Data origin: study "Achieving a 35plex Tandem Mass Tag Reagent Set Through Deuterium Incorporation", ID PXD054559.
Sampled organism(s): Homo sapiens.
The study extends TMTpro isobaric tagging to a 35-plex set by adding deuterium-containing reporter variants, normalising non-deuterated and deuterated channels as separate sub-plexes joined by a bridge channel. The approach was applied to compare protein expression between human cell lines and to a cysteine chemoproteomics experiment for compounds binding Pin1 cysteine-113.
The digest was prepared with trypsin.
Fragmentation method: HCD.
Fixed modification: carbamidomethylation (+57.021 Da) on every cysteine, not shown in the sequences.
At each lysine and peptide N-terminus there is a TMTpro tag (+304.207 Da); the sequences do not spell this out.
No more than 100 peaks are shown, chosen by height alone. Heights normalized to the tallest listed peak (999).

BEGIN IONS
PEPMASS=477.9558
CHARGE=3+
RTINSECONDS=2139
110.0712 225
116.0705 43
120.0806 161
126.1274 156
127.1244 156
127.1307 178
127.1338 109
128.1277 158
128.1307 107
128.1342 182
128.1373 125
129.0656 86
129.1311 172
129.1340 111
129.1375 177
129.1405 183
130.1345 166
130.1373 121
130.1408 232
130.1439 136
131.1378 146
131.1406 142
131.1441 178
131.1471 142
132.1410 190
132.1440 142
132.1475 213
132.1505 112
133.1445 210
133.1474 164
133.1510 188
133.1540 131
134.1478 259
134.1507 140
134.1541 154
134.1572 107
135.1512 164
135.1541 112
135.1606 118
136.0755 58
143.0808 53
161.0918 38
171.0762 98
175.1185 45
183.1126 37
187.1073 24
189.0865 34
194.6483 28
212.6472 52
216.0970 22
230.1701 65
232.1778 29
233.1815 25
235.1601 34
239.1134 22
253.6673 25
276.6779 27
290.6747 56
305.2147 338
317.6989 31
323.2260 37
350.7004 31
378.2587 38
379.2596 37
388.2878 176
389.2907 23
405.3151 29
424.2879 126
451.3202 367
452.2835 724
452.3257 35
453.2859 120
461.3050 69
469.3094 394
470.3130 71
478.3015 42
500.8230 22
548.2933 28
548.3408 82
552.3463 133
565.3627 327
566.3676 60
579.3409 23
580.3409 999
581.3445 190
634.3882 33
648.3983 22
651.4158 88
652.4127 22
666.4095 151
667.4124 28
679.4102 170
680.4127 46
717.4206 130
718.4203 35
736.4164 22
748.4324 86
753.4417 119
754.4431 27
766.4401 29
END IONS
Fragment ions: 120.0806 [F immonium] | 126.1274 [reporter ion] | 127.1244 [reporter ion] | 127.1307 [reporter ion] | 127.1338 [reporter ion] | 128.1277 [reporter ion] | 128.1307 [reporter ion] | 128.1342 [reporter ion] | 128.1373 [reporter ion] | 129.1311 [reporter ion] | 129.1340 [reporter ion] | 129.1375 [reporter ion] | 129.1405 [reporter ion] | 130.1345 [reporter ion] | 130.1373 [reporter ion] | 130.1408 [reporter ion] | 130.1439 [reporter ion] | 131.1378 [reporter ion] | 131.1406 [reporter ion] | 131.1441 [reporter ion] | 131.1471 [reporter ion] | 132.1410 [reporter ion] | 132.1440 [reporter ion] | 132.1475 [reporter ion] | 132.1505 [reporter ion] | 133.1445 [reporter ion] | 133.1474 [reporter ion] | 133.1510 [reporter ion] | 133.1540 [reporter ion] | 134.1478 [reporter ion] | 134.1507 [reporter ion] | 134.1541 [reporter ion] | 134.1572 [reporter ion] | 135.1512 [reporter ion] | 135.1541 [reporter ion] | 135.1606 [reporter ion] | 161.0918 [internal ST-CO] | 171.0762 [internal ST-H2O] | 187.1073 [internal VS] | 189.0865 [internal ST] | 216.0970 [internal TN] | 305.2147 [whole tag] | 424.2879 [a1] | 451.3202 [y1] | 452.2835 [b1] | 452.3257 [y1 M+1] | 453.2859 [b1 M+1] | 548.3408 [y2-NH3] | 552.3463 [a2] | 565.3627 [y2] | 566.3676 [y2 M+1] | 580.3409 [b2] | 581.3445 [b2 M+1] | 648.3983 [y3-H2O] | 651.4158 [a3] | 666.4095 [y3] | 667.4124 [y3 M+1] | 679.4102 [b3] | 680.4127 [b3 M+1] | 736.4164 [y4-NH3] | 748.4324 [b4-H2O] | 753.4417 [y4] | 754.4431 [y4 M+1] | 766.4401 [b4]
Proposed peptide: FQVSTNK
Chance of being right: 0.90
Lower-ranked matches: none found
Molecular formula: C52[13C]14H108N12[15N]4O18
Precursor mass error: +5.4 ppm
Matched intensity: 82%
Bonds covered: 6 of 6
Neutral mass: 1430.846 Da
Residues the ladder does not order: none